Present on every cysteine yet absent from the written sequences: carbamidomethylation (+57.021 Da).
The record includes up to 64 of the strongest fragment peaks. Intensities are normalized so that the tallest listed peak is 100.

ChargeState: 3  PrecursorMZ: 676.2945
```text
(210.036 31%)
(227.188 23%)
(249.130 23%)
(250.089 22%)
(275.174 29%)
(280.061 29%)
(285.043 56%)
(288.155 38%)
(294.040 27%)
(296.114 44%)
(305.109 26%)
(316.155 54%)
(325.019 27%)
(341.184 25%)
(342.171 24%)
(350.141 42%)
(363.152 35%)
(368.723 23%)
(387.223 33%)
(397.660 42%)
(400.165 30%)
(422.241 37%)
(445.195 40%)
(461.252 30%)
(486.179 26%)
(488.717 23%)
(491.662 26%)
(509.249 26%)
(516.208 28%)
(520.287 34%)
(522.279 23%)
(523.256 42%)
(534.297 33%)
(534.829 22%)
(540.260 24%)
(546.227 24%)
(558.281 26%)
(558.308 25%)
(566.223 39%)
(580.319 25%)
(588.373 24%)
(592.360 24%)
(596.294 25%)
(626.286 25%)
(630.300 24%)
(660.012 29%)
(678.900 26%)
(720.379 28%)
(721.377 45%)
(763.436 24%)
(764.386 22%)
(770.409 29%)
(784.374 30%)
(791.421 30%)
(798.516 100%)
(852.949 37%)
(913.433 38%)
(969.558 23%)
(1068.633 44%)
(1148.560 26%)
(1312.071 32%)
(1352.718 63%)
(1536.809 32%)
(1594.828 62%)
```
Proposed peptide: DAYSFASNEEDAFASFQK 90%
Modified residues: none | Molecular formula: C90H123N21O33 | Theoretical neutral mass: 2025.8592 Da | Precursor mass error: +1.2 ppm | Matched intensity: 10% | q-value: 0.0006 | Order taken from the database: D1-Y3, S4-E10, D11-F13, A14-S15, Q17-K18
Assigned peaks: 275.174 (y2) | 350.141 (b3) | 422.241 (y3) | 566.223 (b5-H2O) | 580.319 (y5) | 913.433 (y8)

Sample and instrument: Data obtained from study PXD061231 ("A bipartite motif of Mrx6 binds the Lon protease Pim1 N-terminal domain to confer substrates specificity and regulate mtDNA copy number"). organism=Saccharomyces cerevisiae. The sample was digested using trypsin. Acquisition was done on impact II. Fragment m/z values are singly charged equivalents where a charge could be assigned, and as recorded otherwise.